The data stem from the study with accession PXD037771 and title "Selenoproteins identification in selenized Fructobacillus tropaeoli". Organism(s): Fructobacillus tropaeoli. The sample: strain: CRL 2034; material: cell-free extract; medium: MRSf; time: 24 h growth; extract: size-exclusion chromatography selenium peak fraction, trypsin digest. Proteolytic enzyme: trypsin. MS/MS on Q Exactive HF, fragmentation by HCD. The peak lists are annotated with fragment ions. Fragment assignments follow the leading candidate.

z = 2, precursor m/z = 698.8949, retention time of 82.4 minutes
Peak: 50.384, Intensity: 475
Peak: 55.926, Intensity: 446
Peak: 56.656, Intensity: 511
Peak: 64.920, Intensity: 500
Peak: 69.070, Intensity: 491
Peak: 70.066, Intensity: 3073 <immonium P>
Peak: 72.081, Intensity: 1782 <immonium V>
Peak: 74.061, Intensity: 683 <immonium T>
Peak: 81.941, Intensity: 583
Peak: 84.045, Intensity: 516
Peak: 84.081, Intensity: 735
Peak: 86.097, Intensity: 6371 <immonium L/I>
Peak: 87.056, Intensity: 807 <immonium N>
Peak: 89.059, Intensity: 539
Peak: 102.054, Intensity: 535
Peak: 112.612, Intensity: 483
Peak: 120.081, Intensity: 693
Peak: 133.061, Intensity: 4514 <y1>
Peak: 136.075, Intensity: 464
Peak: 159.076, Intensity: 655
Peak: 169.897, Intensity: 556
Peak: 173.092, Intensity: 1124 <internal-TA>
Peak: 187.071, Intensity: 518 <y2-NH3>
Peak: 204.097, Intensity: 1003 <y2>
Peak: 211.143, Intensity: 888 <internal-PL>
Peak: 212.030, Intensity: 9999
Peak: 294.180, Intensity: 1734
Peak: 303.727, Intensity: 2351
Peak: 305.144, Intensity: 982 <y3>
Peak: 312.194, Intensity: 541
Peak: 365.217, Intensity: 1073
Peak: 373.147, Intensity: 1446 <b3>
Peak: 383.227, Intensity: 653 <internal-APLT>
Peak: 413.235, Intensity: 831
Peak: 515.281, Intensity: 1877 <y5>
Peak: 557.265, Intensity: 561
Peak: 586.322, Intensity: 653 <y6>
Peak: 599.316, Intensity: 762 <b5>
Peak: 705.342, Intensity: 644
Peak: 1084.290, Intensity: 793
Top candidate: WADLIVLAPLTAN [confident, 99%]
Modifications: none
Backbone bonds with an ion: 7 of 12
From protein: Coenzyme A biosynthesis bifunctional protein CoaBC (coaBC, A0A3F3GZL4)
Location: 83-95
Neutral mass: 1395.775 Da
Stretches of unproven order: W1-D3, V6-L7, P9-L10